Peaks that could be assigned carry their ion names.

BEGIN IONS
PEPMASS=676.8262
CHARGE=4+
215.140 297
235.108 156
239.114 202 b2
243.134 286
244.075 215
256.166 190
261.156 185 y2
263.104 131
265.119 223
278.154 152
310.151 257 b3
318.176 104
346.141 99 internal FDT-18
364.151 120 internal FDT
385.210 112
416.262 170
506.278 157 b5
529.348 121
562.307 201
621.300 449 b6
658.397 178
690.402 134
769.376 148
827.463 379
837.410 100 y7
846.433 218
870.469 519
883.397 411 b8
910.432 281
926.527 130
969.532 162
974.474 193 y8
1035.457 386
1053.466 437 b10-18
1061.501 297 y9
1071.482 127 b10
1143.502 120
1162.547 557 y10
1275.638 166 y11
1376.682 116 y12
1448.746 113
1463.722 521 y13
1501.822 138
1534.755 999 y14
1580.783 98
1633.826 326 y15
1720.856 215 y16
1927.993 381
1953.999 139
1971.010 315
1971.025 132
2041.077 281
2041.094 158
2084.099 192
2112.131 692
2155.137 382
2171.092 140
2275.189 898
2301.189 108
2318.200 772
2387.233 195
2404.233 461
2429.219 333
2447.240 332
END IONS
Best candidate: THAPVDFDTSVASTITSHD(cam)AGYINK [low, 60%]; alternatively THAPVDFDTSVASTITSH(cam)DAGYINK [very low, 10%]
The fragments leave the site open.

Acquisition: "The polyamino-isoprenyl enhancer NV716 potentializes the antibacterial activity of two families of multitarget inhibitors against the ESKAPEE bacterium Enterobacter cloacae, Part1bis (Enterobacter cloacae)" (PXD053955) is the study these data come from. Biological source: Enterobacter cloacae. Sample details: strain: ATCC 23355; material: cell lysate; extract: streptavidin enrichment of click-labelled proteins. The digesting enzyme was trypsin. The measurements were made on Q Exactive Plus. Processing: isotope clusters collapsed and converted to charge 1; other peaks left as measured.